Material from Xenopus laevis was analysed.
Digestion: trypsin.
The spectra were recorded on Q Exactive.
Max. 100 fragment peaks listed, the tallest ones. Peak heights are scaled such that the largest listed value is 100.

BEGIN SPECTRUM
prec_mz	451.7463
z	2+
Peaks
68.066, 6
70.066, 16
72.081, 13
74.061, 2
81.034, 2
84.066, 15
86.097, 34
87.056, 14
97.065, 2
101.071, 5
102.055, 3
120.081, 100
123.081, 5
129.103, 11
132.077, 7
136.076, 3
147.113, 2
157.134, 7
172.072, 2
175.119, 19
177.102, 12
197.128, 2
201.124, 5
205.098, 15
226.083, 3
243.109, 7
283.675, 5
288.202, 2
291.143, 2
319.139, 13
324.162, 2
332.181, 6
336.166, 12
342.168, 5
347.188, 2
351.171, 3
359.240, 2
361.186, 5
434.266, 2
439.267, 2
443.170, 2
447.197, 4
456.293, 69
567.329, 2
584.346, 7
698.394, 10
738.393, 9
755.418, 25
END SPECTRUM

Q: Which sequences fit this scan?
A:
#1 FGNQPALR (confidence 99%)

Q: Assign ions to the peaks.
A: 120.081 -> immonium F, 456.293 -> y4, 86.097 -> immonium L/I, 755.418 -> y7, 175.119 -> y1, 70.066 -> immonium P, 205.098 -> b2, 87.056 -> immonium N, 319.139 -> b3, 177.102 -> a2, 698.394 -> y6, 738.393 -> y7-NH3, 243.109 -> int. NQ, 584.346 -> y5, 101.071 -> immonium Q, 447.197 -> b4, 359.240 -> y3, 288.202 -> y2, 291.143 -> a3, 439.267 -> y4-NH3, 567.329 -> y5-NH3, 172.072 -> int. GN

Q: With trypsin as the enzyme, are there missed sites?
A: No missed cleavages.

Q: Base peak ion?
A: m/z: 120.081 | Ion: immonium F | Description: the immonium ion of phenylalanine

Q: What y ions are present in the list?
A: y1, y2, y3, y4, y5, y6 and y7.